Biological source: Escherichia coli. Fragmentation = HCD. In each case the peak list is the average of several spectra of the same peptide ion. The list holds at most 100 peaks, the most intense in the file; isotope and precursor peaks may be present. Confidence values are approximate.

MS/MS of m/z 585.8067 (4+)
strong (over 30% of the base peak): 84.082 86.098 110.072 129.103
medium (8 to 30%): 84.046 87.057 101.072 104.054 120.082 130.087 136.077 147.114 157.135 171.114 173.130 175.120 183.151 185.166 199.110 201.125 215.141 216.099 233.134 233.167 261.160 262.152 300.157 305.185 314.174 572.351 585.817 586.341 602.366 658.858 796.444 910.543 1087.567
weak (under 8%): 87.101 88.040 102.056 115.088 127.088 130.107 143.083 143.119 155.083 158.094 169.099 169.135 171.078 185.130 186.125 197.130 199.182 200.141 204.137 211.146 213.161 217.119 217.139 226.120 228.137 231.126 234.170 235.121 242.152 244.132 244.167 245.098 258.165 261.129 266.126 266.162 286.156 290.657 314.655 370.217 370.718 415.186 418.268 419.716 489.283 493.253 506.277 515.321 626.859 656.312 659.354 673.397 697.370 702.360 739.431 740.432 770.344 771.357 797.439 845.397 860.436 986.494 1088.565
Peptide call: KHGMMANIEIKPTTDTGPLTGK
Estimated confidence: near certain, 99%
Theoretical neutral mass: 2339.1977 Da
Intensity explained: 44%
Backbone bonds with an ion: 11 of 21
Order not fixed by the main ion series: K1-H2, G3-A6, I8-K11, P12-D15
Interpreted peaks: 147.114 y1, 204.137 y2, 305.185 y3, 418.268 y4, 515.321 y5, 258.165 y5++, 572.351 y6, 673.397 y7, 1087.567 y11, 266.162 b2, 656.312 b6, 770.344 b7, 129.103 y1-H2O, 130.087 y1-NH3, 186.125 y2-H2O, 201.125 y4-NH3++, 585.817 p++++, 300.157 int PTT, 415.186 int PTTD, 84.046 imm. E-H2O, 84.082 imm. K-NH3, 86.098 imm. L/I, 87.057 imm. N, 88.040 imm. D, 102.056 imm. E, 104.054 imm. M, 110.072 imm. H, 87.101 imm. L/I 13C, 130.107 y1-H2O 13C, 771.357 b7 13C, 1088.565 y11 13C